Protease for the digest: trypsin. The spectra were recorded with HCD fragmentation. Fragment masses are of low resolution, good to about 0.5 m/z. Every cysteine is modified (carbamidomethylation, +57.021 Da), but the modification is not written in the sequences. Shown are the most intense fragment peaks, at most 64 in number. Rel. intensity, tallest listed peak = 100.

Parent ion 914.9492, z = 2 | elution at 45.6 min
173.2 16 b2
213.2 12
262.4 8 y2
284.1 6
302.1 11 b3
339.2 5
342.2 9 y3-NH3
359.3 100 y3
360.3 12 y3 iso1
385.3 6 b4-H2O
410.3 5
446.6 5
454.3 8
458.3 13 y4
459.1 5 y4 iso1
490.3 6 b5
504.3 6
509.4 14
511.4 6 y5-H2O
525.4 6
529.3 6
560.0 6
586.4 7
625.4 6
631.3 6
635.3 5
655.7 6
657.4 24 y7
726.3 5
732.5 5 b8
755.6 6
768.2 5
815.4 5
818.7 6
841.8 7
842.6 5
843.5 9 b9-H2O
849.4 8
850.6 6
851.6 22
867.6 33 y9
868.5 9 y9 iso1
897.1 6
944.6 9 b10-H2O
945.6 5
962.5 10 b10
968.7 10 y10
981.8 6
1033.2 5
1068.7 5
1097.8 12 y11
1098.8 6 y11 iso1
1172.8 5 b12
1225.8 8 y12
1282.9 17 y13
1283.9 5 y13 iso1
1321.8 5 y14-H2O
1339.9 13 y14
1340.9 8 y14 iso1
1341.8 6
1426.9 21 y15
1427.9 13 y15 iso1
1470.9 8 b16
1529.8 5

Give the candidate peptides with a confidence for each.
TAETSGGQETPIAGAVPDK (confident)